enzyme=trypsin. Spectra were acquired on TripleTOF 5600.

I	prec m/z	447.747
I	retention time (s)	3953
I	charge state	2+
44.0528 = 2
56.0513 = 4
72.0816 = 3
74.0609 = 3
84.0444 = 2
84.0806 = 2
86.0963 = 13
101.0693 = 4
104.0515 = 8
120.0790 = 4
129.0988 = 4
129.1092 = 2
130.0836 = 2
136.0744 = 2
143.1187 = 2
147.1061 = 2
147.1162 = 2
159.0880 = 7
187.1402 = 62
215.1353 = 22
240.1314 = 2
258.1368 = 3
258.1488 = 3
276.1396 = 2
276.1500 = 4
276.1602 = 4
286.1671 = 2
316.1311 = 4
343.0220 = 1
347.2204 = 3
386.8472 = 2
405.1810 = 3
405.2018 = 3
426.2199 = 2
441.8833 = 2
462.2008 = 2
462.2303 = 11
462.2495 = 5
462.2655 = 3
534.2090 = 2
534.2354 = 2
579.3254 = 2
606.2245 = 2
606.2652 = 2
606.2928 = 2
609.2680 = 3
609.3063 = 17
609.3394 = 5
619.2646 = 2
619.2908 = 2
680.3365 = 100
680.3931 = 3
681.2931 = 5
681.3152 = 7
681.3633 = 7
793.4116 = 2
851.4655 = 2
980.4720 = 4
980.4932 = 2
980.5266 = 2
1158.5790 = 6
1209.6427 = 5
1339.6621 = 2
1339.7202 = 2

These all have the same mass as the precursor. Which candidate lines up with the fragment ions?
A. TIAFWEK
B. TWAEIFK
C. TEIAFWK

Option A: TIAFWEK. Count of matched b and y ions: 8 for A, 2 for B and 3 for C.

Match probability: 99%
Assigned peaks: 147.1162 -> y1; 276.1602 -> y2; 462.2303 -> y3; 609.3063 -> y4; 680.3365 -> y5; 793.4116 -> y6; 215.1353 -> b2; 286.1671 -> b3; 129.0988 -> y1-H2O; 130.0836 -> y1-NH3; 258.1488 -> y2-H2O; 74.0609 -> a1; 187.1402 -> a2; 316.1311 -> WE internal; 534.2354 -> AFWE internal; 84.0444 -> immonium E-H2O; 84.0806 -> immonium K-NH3; 86.0963 -> immonium L/I; 120.0790 -> immonium F; 159.0880 -> immonium W